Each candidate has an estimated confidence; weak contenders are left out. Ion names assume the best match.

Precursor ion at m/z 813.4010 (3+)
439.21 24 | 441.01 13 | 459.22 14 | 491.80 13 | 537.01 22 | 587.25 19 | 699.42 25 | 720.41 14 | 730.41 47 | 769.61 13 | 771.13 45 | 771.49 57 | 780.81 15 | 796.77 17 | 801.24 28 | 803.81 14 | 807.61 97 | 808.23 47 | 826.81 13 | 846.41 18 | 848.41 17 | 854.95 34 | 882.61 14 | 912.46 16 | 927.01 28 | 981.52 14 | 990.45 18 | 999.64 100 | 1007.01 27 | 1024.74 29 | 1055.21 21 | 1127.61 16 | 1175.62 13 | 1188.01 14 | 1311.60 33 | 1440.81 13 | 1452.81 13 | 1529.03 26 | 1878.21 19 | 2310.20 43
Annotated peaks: y4 = 459.22, y5 = 587.25, y9 = 999.64, y10 = 1127.61, y14 2+ = 854.95, y15 2+ = 912.46, y17 2+ = 1055.21, y20 = 2310.20, y20 3+ = 771.13, b7 = 730.41, b9 = 1024.74, b11 = 1311.60, b12 2+ = 720.41, b17 2+ = 990.45, y14-H2O 2+ or y14-NH3 2+ = 846.41, y9-H2O or b17-H2O 2+ = 981.52, parent-H2O 3+ = 807.61
Proposed peptides:
1) KGSGWVDYMWTKPGEEKPSQK (prob. 0.90)
Theoretical neutral mass: 2437.1736 Da
Error: +3.1 ppm
Bond coverage: 9 of 20
Species: Desulfonema magnum
Precursor neutral mass: 2437.181 Da

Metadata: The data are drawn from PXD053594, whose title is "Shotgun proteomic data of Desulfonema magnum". Organism(s): Desulfonema magnum str. Montpellier. Experimental condition: material: cells; medium: benzoate; extract: whole-cell lysate, in-solution tryptic digest (shotgun). The proteins were cleaved with trypsin. MS used: Bruker Daltonics amaZon series. MS2 resolution: low (0.5 m/z tolerance).